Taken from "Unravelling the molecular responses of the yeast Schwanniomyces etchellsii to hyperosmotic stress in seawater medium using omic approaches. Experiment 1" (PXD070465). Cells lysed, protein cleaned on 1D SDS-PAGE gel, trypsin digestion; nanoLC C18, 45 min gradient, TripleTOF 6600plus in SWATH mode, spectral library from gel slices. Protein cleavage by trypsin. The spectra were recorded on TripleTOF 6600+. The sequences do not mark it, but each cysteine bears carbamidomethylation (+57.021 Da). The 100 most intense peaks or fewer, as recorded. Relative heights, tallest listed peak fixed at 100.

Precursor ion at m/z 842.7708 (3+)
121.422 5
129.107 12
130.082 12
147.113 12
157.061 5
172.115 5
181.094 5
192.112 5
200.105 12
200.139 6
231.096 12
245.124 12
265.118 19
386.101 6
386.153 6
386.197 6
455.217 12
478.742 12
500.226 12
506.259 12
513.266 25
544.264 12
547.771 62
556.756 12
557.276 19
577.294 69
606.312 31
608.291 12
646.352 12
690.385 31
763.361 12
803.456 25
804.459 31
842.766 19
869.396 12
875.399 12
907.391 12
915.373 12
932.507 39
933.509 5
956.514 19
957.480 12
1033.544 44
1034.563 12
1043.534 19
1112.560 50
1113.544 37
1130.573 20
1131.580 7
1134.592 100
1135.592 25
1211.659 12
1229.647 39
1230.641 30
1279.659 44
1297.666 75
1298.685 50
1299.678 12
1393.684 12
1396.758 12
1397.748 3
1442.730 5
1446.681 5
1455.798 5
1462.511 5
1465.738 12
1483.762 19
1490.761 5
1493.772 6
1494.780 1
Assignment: MIIRNEQASSVYTTELIADMIK, very strong
PTMs: none; Chemical formula: C109H184N28O36S2; Monoisotopic mass: 2525.2869 Da; Intensity explained: 66%; Measured neutral mass: 2525.291 Da; Order not fixed by the main ion series: M1-A8, D19-I21
Annotation: [(147.113, "y1"), (231.096, "int TE"), (245.124, "y4-NH3++"), (265.118, "int YT"), (478.742, "b8++"), (506.259, "y4"), (513.266, "b9-H2O++"), (557.276, "b10-NH3++"), (577.294, "y5"), (606.312, "b11-H2O++"), (690.385, "y6"), (803.456, "y7"), (842.766, "precursor+++"), (932.507, "y8"), (933.509, "y8 isotope"), (956.514, "b8"), (1033.544, "y9"), (1043.534, "b9"), (1112.560, "b10-H2O"), (1113.544, "b10-NH3"), (1130.573, "b10"), (1131.580, "b10 isotope"), (1134.592, "y10"), (1135.592, "y10 isotope"), (1229.647, "b11"), (1230.641, "b11 isotope"), (1279.659, "y11-H2O"), (1297.666, "y11"), (1396.758, "y12"), (1465.738, "y13-H2O"), (1483.762, "y13")]